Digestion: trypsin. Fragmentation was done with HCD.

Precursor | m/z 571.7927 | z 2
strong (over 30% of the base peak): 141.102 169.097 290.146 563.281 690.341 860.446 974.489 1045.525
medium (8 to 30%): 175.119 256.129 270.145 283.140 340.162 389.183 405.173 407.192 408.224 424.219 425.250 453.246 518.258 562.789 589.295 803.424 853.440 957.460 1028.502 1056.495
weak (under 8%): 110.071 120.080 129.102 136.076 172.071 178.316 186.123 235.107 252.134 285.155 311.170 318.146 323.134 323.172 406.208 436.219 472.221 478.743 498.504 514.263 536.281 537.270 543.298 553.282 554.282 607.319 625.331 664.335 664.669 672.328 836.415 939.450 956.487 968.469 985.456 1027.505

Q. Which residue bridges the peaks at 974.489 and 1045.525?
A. Gap of 71.036 observed, consistent with residue mass 71.037 for alanine (A).

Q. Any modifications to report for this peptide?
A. None to report.

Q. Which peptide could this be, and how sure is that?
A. {"PANGLTALDDR": "99%"}

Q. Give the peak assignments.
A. 974.49: y9+, 690.34: y6+, 1045.53: y10+, 290.15: y2+, 860.45: y8+, 141.10: a2+, 169.10: b2+, 563.28: p-NH3++, 283.14: b3+, 589.30: y5+, 175.12: y1+, 425.25: a5+, 803.42: y7+, 340.16: b4+, 562.79: p-H2O++, 453.25: b5+, 518.26: y4+, 853.44: b9+, 1028.50: y10-NH3+, 957.46: y9-NH3+, 405.17: y3+, 436.22: b5-NH3+, 537.27: b6-NH3+, 285.16: internal NGL, 968.47: b10+, 478.74: y9-H2O++, 536.28: b6-H2O+, 956.49: y9-H2O+, 323.13: b4-NH3+, 172.07: internal NG, 625.33: b7+, 672.33: y6-H2O+, 836.42: b9-NH3+, 514.26: y10-H2O++, 607.32: b7-H2O+

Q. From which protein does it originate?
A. U3 snoRNP-associated protein Rrp5 (Rt10032_c05g2215, A0A511KCU5, Rhodotorula toruloides), residues 1277 to 1287; number of other genes with the same peptide: 3.

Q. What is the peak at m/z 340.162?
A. Ion: b4+. m/z: 340.162. Corresponds to the first 4 residues (PANG), charge 1+.